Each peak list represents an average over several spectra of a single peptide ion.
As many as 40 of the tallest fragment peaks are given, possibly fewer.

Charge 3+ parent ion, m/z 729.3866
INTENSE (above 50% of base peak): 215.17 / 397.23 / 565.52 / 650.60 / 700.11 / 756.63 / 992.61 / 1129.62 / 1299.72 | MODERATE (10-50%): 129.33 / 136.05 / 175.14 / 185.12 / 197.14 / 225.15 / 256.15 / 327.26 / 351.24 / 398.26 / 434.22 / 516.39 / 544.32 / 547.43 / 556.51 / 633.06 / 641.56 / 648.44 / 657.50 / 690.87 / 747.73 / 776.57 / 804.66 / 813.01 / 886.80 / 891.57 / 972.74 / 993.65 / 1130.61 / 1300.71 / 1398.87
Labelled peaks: y1 = 175.14; a2 = 215.17; b2-H2O = 225.15; b4-H2O = 397.23; b4-H2O 13C = 398.26; y4 = 434.22; b5-H2O = 544.32; y5 = 547.43; y10^2 = 565.52; y12-H2O^2 = 641.56; y6 = 648.44; y12^2 = 650.60; b6-H2O = 657.50; y13-H2O^2 = 690.87; y13^2 = 700.11; y14-H2O^2 = 747.73; y14^2 = 756.63; y7 = 776.57; y15^2 = 813.01; y16^2 = 886.80; y8 = 891.57; y18^2 = 972.74; y9 = 992.61; y9 13C = 993.65; y10 = 1129.62; y10 13C = 1130.61; y12 = 1299.72; y12 13C = 1300.71; y13 = 1398.87
Hits:
- ELGDFLLVGIHTDQTISATR (confidence 99%)
Mods: none
Molecular formula: C96H156N26O32
Calculated mass: 2185.1379 Da
Stretches of unproven order: E1-L2, G3-D4, G9-I10, S17-T19

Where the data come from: Origin (species): Zea mays. Fragmented by HCD. Fragment masses are of low resolution, good to about 0.5 m/z.